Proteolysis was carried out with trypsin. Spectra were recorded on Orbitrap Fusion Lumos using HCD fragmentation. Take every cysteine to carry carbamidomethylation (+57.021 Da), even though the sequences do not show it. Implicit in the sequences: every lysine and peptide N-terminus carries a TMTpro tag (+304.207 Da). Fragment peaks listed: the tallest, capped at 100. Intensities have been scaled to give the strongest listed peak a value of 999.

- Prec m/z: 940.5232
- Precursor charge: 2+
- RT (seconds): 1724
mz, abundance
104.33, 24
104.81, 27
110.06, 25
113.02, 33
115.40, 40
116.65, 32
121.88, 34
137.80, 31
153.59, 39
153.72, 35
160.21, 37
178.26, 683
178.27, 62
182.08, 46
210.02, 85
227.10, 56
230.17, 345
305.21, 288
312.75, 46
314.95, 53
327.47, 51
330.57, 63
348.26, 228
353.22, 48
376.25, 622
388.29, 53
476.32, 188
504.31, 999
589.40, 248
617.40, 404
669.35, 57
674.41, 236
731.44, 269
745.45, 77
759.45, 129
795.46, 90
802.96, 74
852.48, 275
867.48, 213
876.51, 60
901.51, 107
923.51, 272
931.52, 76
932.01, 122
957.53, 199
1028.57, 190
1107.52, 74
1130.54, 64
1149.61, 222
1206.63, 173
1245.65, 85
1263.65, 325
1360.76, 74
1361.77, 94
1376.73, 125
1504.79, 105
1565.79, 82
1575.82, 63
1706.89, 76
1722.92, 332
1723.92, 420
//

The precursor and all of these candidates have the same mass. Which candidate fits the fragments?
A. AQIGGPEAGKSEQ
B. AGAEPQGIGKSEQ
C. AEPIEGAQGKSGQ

The answer is A. Totals of matched b and y ions: 18 for A, 10 for B and 5 for C.

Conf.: 99%
Fragment assignments:
| m/z | ion |
|---|---|
| 795.46 | y4 |
| 852.48 | y5 |
| 923.51 | y6 |
| 1149.61 | y8 |
| 1206.63 | y9 |
| 1263.65 | y10 |
| 1376.73 | y11 |
| 1504.79 | y12 |
| 376.25 | b1 |
| 504.31 | b2 |
| 617.40 | b3 |
| 674.41 | b4 |
| 731.44 | b5 |
| 957.53 | b7 |
| 1028.57 | b8 |
| 759.45 | b10^2+ |
| 802.96 | b11^2+ |
| 867.48 | b12^2+ |
| 1245.65 | y10-18 |
| 348.26 | a1 |
| 476.32 | a2 |
| 589.40 | a3 |
| 931.52 | parent-18^2+ |
| 932.01 | parent-17^2+ |
| 227.10 | int PE |
| 305.21 | cleaved tag |